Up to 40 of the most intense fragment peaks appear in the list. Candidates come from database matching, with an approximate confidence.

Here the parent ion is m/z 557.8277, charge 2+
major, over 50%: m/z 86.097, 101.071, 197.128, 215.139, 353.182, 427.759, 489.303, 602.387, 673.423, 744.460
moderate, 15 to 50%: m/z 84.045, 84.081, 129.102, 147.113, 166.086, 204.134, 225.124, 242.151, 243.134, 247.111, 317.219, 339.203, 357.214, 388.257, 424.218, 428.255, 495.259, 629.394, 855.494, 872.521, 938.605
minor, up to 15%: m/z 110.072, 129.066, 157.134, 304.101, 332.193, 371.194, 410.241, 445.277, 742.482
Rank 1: ELQAAITALGK - 99%
Modifications: none | Precursor mass error: +1.3 ppm | Bond coverage: 9 of 10 | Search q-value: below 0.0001 | Observed mass: 1113.641 Da | Order not fixed by the main ion series: E1-L2
Annotated peaks: imm. E-H2O (84.045); imm. K-NH3 (84.081); imm. L/I (86.097); imm. Q (101.071); y1-H2O (129.102); y1 (147.113); y2 (204.134); a2 (215.139); b2-H2O (225.124); internal LQ (242.151); b2 (243.134); y3 (317.219); b3-H2O (353.182); internal AAIT (357.214); b3 (371.194); y4 (388.257); b4-H2O (424.218); y9-H2O^2 (427.759); y9-NH3^2 (428.255); y5 (489.303); b5-H2O (495.259); y6 (602.387); y7 (673.423); y8 (744.460); y9-NH3 (855.494); y9 (872.521)
Another precursor seems to contribute: VM(+15.99)ATGEKPVLAILGGAK, charge 3, m/z 557.66; its peaks: b2 (247.111); y4 (332.193); y5 (445.277); y7 (629.394); y8 (742.482); y10 (938.605)

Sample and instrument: Origin (species): Maribacter sp. MAR_2009_72. Digestion enzyme: trypsin. How were the spectra acquired? On Q Exactive HF, using HCD.